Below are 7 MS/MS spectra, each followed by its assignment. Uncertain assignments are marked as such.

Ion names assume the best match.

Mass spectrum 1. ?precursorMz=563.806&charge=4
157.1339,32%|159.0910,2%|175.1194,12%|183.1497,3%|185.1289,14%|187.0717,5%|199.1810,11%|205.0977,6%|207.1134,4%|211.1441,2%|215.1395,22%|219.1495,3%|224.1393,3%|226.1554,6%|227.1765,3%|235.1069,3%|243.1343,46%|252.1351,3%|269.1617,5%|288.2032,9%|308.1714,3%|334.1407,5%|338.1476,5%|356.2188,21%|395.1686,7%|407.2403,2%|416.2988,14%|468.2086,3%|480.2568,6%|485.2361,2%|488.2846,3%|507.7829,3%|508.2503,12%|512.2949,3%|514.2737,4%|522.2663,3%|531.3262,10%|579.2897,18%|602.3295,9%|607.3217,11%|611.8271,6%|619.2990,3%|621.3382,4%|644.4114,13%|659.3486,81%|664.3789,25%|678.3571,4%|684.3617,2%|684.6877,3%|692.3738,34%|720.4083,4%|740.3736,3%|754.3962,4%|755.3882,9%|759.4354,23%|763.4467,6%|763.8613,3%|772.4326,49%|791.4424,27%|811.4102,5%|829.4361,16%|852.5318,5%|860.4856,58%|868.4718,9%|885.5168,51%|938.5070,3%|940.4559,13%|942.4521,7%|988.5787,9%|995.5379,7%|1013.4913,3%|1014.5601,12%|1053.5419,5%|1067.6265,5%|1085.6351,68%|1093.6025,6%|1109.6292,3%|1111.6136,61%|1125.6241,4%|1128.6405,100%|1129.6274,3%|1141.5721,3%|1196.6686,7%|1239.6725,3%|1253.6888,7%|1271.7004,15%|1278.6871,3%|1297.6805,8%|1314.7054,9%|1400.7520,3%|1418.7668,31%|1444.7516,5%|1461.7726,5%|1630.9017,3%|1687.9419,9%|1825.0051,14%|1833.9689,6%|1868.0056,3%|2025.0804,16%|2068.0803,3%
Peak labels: 157.1339 [a2] | 175.1194 [y1] | 185.1289 [b2] | 288.2032 [y2] | 308.1714 [internal HGI] | 334.1407 [internal FGE] | 338.1476 [internal AEH] | 395.1686 [internal AEHG] | 407.2403 [internal HGIV] | 416.2988 [y3] | 485.2361 [internal PK[+43.0058]TD] | 507.7829 [y8-NH3²⁺] | 522.2663 [b5] | 531.3262 [y4] | 579.2897 [b6] | 644.4114 [y5] | 664.3789 [a7] | 692.3738 [b7] | 759.4354 [y6] | 763.4467 [a8] | 791.4424 [b8] | 860.4856 [y7] | 938.5070 [b9] | 995.5379 [b10] | 1014.5601 [y8-NH3] | 1111.6136 [y9-NH3] | 1128.6405 [y9] | 1239.6725 [y10-H2O] | 1297.6805 [y11-NH3] | 1314.7054 [y11] | 1444.7516 [y12-NH3] | 1461.7726 [y12] | 1868.0056 [y16] | 2068.0803 [y18]
Proposed peptide: ALAEHGIVFGEPK[+43.0058]TDIDKIR
ID confidence: 70%

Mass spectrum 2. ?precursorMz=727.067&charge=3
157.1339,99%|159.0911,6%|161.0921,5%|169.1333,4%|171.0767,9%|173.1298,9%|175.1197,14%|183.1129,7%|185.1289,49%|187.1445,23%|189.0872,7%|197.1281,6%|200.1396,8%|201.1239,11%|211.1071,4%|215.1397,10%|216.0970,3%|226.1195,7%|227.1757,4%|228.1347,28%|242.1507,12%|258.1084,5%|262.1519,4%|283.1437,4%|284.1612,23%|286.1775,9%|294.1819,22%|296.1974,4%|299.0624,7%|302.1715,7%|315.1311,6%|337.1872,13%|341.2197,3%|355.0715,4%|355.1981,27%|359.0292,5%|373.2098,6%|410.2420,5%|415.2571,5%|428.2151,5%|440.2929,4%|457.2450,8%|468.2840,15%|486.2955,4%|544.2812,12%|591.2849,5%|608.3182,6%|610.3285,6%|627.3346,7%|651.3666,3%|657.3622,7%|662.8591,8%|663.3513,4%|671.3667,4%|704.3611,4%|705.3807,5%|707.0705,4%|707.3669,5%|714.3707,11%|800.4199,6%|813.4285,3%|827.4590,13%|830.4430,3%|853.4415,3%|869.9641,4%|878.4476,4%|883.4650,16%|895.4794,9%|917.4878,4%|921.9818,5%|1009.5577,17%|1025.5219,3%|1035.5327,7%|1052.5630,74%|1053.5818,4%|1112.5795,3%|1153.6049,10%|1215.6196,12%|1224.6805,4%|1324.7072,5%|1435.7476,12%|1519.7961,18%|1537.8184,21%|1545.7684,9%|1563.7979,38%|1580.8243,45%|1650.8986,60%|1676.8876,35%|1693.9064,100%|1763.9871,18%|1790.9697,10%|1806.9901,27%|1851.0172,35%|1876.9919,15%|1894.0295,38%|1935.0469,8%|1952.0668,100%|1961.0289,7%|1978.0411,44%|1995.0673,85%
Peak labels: 157.1339 [a2] | 161.0921 [internal TS-CO] | 171.0767 [internal TS-H2O] | 173.1298 [internal SI-CO] | 183.1129 [internal SI-H2O] | 185.1289 [b2] | 187.1445 [internal IT-CO] | 189.0872 [internal TS] | 197.1281 [internal IT-H2O] | 201.1239 [internal SI] | 215.1397 [internal IT] | 227.1757 [internal IL] | 242.1507 [internal LQ] | 284.1612 [internal ITS-H2O] | 286.1775 [b3] | 294.1819 [y2] | 302.1715 [internal ITS] | 355.1981 [b4-H2O] | 373.2098 [b4] | 415.2571 [internal ITSI] | 457.2450 [y3] | 468.2840 [b5-H2O] | 486.2955 [b5] | 544.2812 [y4] | 657.3622 [y5] | 662.8591 [y10²⁺] | 883.4650 [y7] | 895.4794 [y14-NH3²⁺] | 1153.6049 [y9] | 1324.7072 [y10] | 1435.7476 [y11-NH3] | 1563.7979 [y12-NH3] | 1580.8243 [y12] | 1676.8876 [y13-NH3] | 1693.9064 [y13] | 1806.9901 [y14] | 1876.9919 [y15-NH3] | 1894.0295 [y15] | 1978.0411 [y16-NH3] | 1995.0673 [y16]
Proposed peptide: AITSILQQK[+43.0058]NRPELSYFK
ID confidence: 90%

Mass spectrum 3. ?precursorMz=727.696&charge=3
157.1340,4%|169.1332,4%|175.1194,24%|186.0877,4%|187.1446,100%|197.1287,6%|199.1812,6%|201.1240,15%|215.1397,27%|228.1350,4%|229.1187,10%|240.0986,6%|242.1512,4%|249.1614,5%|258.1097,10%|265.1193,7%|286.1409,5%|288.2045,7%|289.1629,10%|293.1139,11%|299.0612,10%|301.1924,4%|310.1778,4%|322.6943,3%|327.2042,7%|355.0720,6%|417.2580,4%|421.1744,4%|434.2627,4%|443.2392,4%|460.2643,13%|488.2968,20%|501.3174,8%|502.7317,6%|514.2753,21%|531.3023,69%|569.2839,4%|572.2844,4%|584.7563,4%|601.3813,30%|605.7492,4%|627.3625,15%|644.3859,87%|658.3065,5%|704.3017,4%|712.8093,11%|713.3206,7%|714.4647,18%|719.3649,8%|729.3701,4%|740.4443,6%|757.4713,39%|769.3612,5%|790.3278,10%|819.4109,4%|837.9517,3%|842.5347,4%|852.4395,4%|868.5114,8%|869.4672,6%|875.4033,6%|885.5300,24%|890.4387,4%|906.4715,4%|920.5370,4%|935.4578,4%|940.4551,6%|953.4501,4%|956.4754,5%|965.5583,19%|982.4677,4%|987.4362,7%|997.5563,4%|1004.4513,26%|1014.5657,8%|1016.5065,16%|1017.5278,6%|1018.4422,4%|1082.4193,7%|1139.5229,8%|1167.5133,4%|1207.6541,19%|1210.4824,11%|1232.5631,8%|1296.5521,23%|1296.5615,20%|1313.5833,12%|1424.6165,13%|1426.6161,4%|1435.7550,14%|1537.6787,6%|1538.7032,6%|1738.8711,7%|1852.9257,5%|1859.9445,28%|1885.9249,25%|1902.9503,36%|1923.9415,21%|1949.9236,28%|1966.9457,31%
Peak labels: 175.1194 [y1] | 187.1446 [a2] | 197.1287 [b2-H2O] | 215.1397 [b2] | 228.1350 [internal LN] | 240.0986 [internal QE-H2O] | 242.1512 [internal QL] | 258.1097 [internal QE] | 265.1193 [internal EY-CO] | 289.1629 [y2] | 293.1139 [internal EY] | 322.6943 [y5²⁺] | 421.1744 [internal QEY] | 443.2392 [y3-NH3] | 460.2643 [y3] | 502.7317 [b8²⁺] | 514.2753 [y4-NH3] | 531.3023 [y4] | 627.3625 [y5-NH3] | 644.3859 [y5] | 704.3017 [b11-NH3²⁺] | 712.8093 [b11²⁺] | 740.4443 [y6-NH3] | 757.4713 [y6] | 769.3612 [b12²⁺] | 868.5114 [y7-NH3] | 875.4033 [b7] | 885.5300 [y7] | 940.4551 [b8-CH4SO] | 1004.4513 [b8] | 1014.5657 [y8] | 1139.5229 [a9] | 1167.5133 [b9] | 1232.5631 [b10-CH4SO] | 1296.5521 [b10] | 1424.6165 [b11] | 1902.9503 [y15-CH4SO] | 1949.9236 [y15-NH3] | 1966.9457 [y15]
Proposed peptide: TLNDM[+15.9949]RQEYEQLIAK[+43.0058]NR
ID confidence: 90%

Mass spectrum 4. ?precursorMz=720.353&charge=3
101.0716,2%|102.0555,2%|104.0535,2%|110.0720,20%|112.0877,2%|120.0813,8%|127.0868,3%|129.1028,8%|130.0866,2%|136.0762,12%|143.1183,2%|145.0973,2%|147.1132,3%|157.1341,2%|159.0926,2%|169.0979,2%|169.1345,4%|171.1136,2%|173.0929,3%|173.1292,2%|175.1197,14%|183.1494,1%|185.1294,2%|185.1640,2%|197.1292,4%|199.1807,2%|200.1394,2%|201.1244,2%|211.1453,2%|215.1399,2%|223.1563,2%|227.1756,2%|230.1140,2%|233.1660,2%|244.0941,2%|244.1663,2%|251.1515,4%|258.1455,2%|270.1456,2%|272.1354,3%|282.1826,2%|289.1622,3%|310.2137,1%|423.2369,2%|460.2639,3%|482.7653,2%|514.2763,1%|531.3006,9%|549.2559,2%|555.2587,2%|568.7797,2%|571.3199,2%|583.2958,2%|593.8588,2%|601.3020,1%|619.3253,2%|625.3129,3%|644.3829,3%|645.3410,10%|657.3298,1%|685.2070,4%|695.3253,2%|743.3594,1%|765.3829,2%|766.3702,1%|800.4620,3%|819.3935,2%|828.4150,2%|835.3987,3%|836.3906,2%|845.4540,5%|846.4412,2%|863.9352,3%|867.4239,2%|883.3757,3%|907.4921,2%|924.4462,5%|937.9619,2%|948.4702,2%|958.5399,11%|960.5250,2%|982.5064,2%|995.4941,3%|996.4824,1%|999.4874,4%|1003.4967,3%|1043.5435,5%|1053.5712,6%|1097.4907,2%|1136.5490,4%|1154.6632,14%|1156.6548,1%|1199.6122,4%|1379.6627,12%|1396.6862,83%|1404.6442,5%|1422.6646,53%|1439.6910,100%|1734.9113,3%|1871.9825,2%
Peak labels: 101.0716 [Q immonium] | 102.0555 [E immonium] | 110.0720 [H immonium] | 129.1028 [y1-H2O] | 130.0866 [y1-NH3] | 147.1132 [y1] | 159.0926 [W immonium] | 223.1563 [a2] | 251.1515 [b2] | 258.1455 [y2-NH3] | 601.3020 [y5-H2O] | 619.3253 [y5] | 625.3129 [b5] | 835.3987 [y7] | 948.4702 [y8] | 1043.5435 [y9-H2O]
Proposed peptide: HLTC[+57.0215]LVDSN[+0.9840]GLLSETGWQK
ID confidence: 45%

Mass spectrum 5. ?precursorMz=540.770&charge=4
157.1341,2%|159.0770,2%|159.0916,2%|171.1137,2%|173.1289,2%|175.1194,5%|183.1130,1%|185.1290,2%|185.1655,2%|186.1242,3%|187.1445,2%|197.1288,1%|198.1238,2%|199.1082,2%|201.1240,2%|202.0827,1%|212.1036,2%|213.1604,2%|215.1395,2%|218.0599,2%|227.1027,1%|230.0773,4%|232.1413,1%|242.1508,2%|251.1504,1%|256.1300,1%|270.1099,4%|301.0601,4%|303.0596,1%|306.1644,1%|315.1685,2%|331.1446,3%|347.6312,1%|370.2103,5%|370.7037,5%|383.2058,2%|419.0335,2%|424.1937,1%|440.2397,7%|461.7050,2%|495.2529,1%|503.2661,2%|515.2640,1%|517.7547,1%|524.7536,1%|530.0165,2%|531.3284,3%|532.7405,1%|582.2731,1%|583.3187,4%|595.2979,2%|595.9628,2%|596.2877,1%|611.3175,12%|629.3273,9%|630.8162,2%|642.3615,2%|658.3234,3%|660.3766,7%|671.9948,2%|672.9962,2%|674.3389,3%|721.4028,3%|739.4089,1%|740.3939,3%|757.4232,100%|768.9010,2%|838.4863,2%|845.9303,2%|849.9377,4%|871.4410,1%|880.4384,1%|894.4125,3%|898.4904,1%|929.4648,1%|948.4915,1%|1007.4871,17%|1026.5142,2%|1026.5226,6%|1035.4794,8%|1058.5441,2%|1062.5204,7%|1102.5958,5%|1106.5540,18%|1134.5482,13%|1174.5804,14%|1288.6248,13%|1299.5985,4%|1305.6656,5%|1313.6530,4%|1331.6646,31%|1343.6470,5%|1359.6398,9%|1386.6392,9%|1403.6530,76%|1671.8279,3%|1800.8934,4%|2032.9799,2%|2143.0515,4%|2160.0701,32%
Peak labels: nothing assigned
Proposed peptide: no reliable match

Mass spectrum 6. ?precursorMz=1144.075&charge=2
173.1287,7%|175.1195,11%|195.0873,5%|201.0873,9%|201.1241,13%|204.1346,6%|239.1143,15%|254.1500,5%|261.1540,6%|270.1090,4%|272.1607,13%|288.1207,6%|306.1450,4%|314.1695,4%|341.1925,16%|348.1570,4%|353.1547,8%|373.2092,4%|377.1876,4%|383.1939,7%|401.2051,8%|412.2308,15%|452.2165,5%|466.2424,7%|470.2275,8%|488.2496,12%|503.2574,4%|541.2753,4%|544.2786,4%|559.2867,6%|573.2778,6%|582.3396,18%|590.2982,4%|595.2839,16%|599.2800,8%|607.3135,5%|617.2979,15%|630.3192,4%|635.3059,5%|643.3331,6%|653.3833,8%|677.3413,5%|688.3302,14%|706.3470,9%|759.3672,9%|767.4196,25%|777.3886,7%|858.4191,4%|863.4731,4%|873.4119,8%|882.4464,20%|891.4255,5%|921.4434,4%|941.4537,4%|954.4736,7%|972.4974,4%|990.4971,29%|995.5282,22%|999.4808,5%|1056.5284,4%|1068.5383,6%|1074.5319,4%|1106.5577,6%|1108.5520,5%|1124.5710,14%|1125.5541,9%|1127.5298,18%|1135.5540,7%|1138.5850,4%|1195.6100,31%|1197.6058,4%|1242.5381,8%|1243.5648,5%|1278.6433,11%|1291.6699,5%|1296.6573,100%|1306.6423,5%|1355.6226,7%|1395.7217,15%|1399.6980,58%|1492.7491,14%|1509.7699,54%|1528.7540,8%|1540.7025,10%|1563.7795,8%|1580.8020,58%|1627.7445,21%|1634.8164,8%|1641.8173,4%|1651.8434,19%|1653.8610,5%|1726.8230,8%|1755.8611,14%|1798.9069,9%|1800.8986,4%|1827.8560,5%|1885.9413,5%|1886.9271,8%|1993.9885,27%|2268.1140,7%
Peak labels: 173.1287 [a2] | 195.0873 [internal HG] | 201.0873 [internal AE] | 201.1241 [b2] | 204.1346 [y2] | 254.1500 [b3-H2O] | 270.1090 [internal AES-H2O] | 272.1607 [b3] | 288.1207 [internal AES] | 306.1450 [internal SFA] | 314.1695 [internal LAE] | 341.1925 [y3] | 373.2092 [a4] | 383.1939 [b4-H2O] | 401.2051 [b4] | 412.2308 [y4] | 470.2275 [b5-H2O] | 582.3396 [y6] | 607.3135 [a6] | 617.2979 [b6-H2O] | 635.3059 [b6] | 653.3833 [y7] | 688.3302 [b7-H2O] | 706.3470 [b7] | 759.3672 [b8-H2O] | 767.4196 [y8] | 777.3886 [b8] | 873.4119 [b9-H2O] | 882.4464 [y9] | 891.4255 [b9] | 990.4971 [b10] | 995.5282 [y10] | 999.4808 [y20-NH3²⁺] | 1106.5577 [y11-H2O] | 1124.5710 [y11] | 1195.6100 [y12] | 1278.6433 [y13-H2O] | 1296.6573 [y13] | 1395.7217 [y14] | 1492.7491 [y15-NH3] | 1509.7699 [y15] | 1563.7795 [y16-NH3] | 1580.8020 [y16] | 1634.8164 [y17-NH3] | 1651.8434 [y17] | 1798.9069 [y18] | 1885.9413 [y19]
Proposed peptide: SLAESFAANVTAELDNAGLAHGK isolated at M+1
ID confidence: 99%

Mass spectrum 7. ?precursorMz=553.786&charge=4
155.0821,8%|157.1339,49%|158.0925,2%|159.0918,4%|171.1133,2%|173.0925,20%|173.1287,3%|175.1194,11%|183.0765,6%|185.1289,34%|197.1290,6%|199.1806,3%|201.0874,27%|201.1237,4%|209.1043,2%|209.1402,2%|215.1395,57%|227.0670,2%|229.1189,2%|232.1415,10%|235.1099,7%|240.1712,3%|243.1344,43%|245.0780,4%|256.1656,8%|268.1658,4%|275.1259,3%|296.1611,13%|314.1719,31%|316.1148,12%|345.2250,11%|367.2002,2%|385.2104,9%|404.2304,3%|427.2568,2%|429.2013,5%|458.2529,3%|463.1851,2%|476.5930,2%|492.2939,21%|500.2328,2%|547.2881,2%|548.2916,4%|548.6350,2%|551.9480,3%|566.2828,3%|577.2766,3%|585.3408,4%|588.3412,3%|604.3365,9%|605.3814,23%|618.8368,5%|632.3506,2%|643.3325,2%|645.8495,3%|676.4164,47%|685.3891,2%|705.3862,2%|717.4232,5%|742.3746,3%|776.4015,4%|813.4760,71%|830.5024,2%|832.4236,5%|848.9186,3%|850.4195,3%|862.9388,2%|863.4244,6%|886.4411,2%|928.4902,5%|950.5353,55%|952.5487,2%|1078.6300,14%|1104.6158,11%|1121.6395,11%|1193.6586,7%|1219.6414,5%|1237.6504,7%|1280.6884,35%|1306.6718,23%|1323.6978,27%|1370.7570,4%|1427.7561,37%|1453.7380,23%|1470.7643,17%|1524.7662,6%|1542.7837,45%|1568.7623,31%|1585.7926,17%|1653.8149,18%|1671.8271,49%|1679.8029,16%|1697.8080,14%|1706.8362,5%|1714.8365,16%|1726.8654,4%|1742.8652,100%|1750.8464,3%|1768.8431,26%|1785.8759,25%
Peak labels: 157.1339 [internal AL-CO] | 158.0925 [y1-NH3] | 171.1133 [internal LG] | 173.0925 [internal EA-CO] | 175.1194 [y1] | 183.0765 [internal EA-H2O] | 185.1289 [internal AL] | 201.0874 [internal EA] | 209.1043 [internal HA] | 215.1395 [a2] | 227.0670 [internal ED-H2O] | 232.1415 [y2] | 235.1099 [internal FS] | 243.1344 [b2] | 245.0780 [internal ED] | 256.1656 [internal ALA] | 275.1259 [internal HH] | 296.1611 [b3-H2O] | 314.1719 [b3] | 316.1148 [internal AED] | 345.2250 [y3] | 385.2104 [internal EALA] | 427.2568 [b4] | 429.2013 [internal LAED] | 463.1851 [internal AEDF] | 492.2939 [y4] | 605.3814 [y5] | 618.8368 [y10²⁺] | 676.4164 [y6] | 813.4760 [y7] | 848.9186 [y14-H2O²⁺] | 950.5353 [y8] | 1104.6158 [y9-NH3] | 1121.6395 [y9] | 1219.6414 [y10-NH3] | 1306.6718 [y11-NH3] | 1323.6978 [y11] | 1453.7380 [y12-NH3] | 1470.7643 [y12] | 1568.7623 [y13-NH3] | 1585.7926 [y13] | 1697.8080 [y14-NH3] | 1714.8365 [y14] | 1768.8431 [y15-NH3] | 1785.8759 [y15]
Proposed peptide: IEALAEDFSDK[+43.0058]HHALFLGR
ID confidence: 90%

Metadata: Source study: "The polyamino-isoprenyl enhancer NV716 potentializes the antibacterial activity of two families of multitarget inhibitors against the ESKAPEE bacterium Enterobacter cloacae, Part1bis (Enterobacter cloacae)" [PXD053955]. Source species: Enterobacter cloacae. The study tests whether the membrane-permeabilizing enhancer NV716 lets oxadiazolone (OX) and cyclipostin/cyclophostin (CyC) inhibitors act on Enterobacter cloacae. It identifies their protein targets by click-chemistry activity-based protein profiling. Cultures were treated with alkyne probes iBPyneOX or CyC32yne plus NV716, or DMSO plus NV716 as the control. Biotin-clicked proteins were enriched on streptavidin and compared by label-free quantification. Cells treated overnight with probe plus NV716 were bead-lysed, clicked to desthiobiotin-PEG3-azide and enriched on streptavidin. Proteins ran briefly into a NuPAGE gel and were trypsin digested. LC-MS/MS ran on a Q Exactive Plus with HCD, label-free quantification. The enzyme used for digestion was trypsin. The peptides were measured on Q Exactive Plus. Fragment peaks have been charge-reduced to 1+ wherever their charge could be determined.